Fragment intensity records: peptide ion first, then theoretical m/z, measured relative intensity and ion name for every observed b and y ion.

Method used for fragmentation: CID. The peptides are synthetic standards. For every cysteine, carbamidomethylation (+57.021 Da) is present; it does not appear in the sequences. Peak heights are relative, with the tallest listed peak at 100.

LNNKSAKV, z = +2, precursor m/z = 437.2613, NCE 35
228.134 35 b2 / 246.181 10 y2 / 314.674 16 b6++ / 317.218 3 y3 / 323.698 3 y6++ / 342.177 13 b3 / 378.722 100 b7++ / 380.719 52 y7++ /
404.250 71 y4 / 532.345 10 y5 / 557.304 3 b5 / 628.341 42 b6 / 646.388 29 y6 / 756.436 10 b7 / 760.431 10 y7

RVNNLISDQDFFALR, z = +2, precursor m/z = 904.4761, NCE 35
359.240 2 y3 / 484.263 3 b4 / 506.309 2 y4 / 520.778 1 b9++ / 597.347 3 b5 / 653.377 100 y5 / 710.431 9 b6 / 760.878 1 b13++ /
768.404 3 y6 / 797.463 4 b7 / 817.420 2 b14++ / 896.462 92 y7 / 912.490 71 b8 / 1011.489 4 y8 / 1040.548 3 b9 / 1098.521 7 y9 /
1155.575 88 b10 / 1211.605 7 y10 / 1302.644 5 b11 / 1324.690 3 y11 / 1438.733 2 y12 / 1449.712 3 b12 / 1520.749 4 b13 / 1552.775 2 y13 /
1633.833 9 b14 / 1651.844 4 y14

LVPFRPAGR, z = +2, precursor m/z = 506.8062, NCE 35
175.119 1 y1 / 213.160 2 b2 / 400.230 9 y4 / 400.730 100 y7++ / 450.264 6 y8++ / 613.382 3 b5 / 800.453 13 y7 / 838.493 4 b8

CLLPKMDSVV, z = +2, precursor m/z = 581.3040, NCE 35
217.155 2 y2 / 274.122 35 b2 / 304.187 3 y3 / 387.206 100 b3 / 388.205 16 y7++ / 419.214 2 y4 / 429.714 3 b7++ / 473.230 9 b8++ /
484.259 2 b4 / 501.289 2 y9++ / 522.764 92 b9++ / 612.354 2 b5 / 678.349 2 y6 / 743.394 6 b6 / 775.402 95 y7 / 858.421 5 b7 /
888.486 40 y8 / 945.453 15 b8 / 1044.522 24 b9

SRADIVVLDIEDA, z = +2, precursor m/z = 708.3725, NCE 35
205.082 3 y2 / 334.124 15 y3 / 427.758 2 b8++ / 430.204 2 b4 / 447.209 13 y4 / 485.272 12 b9++ / 541.814 27 b10++ / 543.289 18 b5 /
562.235 43 y5 / 606.335 31 b11++ / 642.357 56 b6 / 663.849 65 b12++ / 664.856 40 y12++ / 675.320 58 y6 / 741.425 73 b7 / 774.388 33 y7 /
854.509 100 b8 / 873.456 9 y8 / 969.536 46 b9 / 986.540 2 y9 / 1082.620 47 b10 / 1101.567 1 y10 / 1172.604 2 y11 / 1211.663 19 b11

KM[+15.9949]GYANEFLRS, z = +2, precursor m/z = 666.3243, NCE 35
262.151 9 y2 / 375.235 9 y3 / 522.303 36 y4 / 602.277 45 y10++ / 613.803 45 b10++ / 651.346 18 y5 / 765.389 36 y6 / 810.345 9 b7 /
836.426 55 y7 / 999.489 18 y8 / 1056.511 100 y9 / 1203.546 73 y10

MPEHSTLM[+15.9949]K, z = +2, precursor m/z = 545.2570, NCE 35
229.101 7 b2 / 294.148 9 y2 / 298.160 4 y5++ / 358.143 20 b3 / 366.689 7 y6++ / 398.687 7 b7++ / 407.232 4 y3 / 431.210 20 y7++ /
472.204 9 b8++ / 479.737 100 y8++ / 495.202 22 b4 / 508.280 11 y4 / 582.234 4 b5 / 595.312 24 y5 / 683.282 2 b6 / 732.371 47 y6 /
796.366 9 b7 / 861.413 24 y7 / 943.401 22 b8 / 958.466 24 y8

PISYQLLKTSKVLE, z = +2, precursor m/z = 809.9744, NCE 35
261.145 2 y2 / 298.176 4 b3 / 360.213 1 y3 / 461.239 4 b4 / 472.284 11 b8++ / 488.308 3 y4 / 522.808 1 b9++ / 566.324 3 b10++ /
575.340 8 y5 / 579.858 1 y10++ / 589.298 9 b5 / 630.372 21 b11++ / 661.390 8 y11++ / 676.388 13 y6 / 679.906 65 b12++ / 702.382 14 b6 /
704.906 24 y12++ / 736.448 100 b13++ / 761.448 3 y13++ / 815.466 9 b7 / 917.567 15 y8 / 943.561 10 b8 / 1030.651 15 y9 / 1044.609 7 b9 /
1131.641 10 b10 / 1158.709 6 y10 / 1259.736 8 b11 / 1321.773 2 y11 / 1358.804 5 b12 / 1408.805 5 y12

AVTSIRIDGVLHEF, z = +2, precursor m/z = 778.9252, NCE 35
295.129 1 y2 / 428.748 2 b8++ / 432.188 11 y3 / 457.259 1 b9++ / 543.291 3 y9++ / 545.272 8 y4 / 563.335 1 b11++ / 599.833 1 y10++ /
628.378 3 b6 / 631.864 33 b12++ / 643.349 3 y11++ / 644.340 2 y5 / 693.872 10 y12++ / 696.386 100 b13++ / 701.362 15 y6 / 741.462 4 b7 /
743.407 3 y13++ / 816.389 2 y7 / 856.489 25 b8 / 913.510 3 b9 / 929.473 2 y8 / 1012.579 26 b10 / 1085.574 3 y9 / 1125.663 52 b11 /
1262.722 6 b12 / 1386.738 2 y12